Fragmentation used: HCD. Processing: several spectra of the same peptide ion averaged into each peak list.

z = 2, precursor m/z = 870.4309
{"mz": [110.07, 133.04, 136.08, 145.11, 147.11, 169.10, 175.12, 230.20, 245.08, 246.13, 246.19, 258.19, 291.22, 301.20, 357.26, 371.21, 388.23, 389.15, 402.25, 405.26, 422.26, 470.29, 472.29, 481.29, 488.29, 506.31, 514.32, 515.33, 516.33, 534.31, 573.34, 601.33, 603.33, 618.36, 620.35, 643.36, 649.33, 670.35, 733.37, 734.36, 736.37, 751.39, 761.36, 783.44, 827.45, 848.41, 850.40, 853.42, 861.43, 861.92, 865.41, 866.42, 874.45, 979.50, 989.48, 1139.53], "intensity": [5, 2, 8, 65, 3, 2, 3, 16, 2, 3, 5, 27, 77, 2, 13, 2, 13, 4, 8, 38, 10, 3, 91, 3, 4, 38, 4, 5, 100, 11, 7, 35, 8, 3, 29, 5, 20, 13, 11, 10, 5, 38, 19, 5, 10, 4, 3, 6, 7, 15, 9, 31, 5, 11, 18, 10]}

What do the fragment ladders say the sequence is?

In neutral form, the 2+ precursor at m/z 870.4309 has a mass of 1738.847 Da.

y series, read from the C-terminus, starting from water plus a proton (19.018):
y1 291.22: +272.20 = K(+144.10)
y2 405.26: +114.04 = N
y3 506.31: +101.05 = T
y4 620.35: +114.04 = N
y5 751.39: +131.04 = M
y6 866.42: +115.03 = D
y7 979.50: +113.08 = L/I
y? 1139.53: +160.03 = a gap that may be C + G (this step gives no order)
Beyond the last y ion, up to the whole peptide (MH+): 600.32 = an open gap

Start at 1.007 (a proton) and follow the b series from the N-terminus:
b1 258.19: +257.18 = L/I with the terminal +144.10
b2 357.26: +99.07 = V
b3 472.29: +115.03 = D
b4 601.33: +129.04 = E
b? 761.36: +160.03 = a gap that may be C + G (this step gives no order)
b? 874.45: +113.09 = L/I
b? 989.48: +115.03 = D

Sequence with mass gaps: (+144.10)-LVDE[gap 160.03]LDMNTNK(+144.10). I and L are not distinguished.

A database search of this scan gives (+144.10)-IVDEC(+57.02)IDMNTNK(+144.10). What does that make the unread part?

160.03: C(+57.02), 160.031 by calculation
Whole peptide: calculated 1738.847 Da, measured 1738.847.

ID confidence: confident
What each peak is: 472.29: b3, 291.22: y1, 145.11: cleaved tag, 751.39: y5, 405.26: y2, 506.31: y3, 601.33: b4, 866.42: y6, 620.35: y4, 258.19: b1, 761.36: b5, 989.48: b7, 230.20: a1, 861.92: precursor-NH3++, 357.26: b2, 388.23: y2-NH3, 733.37: a5, 979.50: y7, 1139.53: y8, 734.36: y5-NH3, 603.33: y4-NH3, 861.43: precursor-H2O++, 573.34: a4, 874.45: b6, 488.29: y3-H2O, 848.41: y6-H2O, 389.15: internal C(+57.02)ID, 245.08: internal DE, 133.04: immonium C(cam)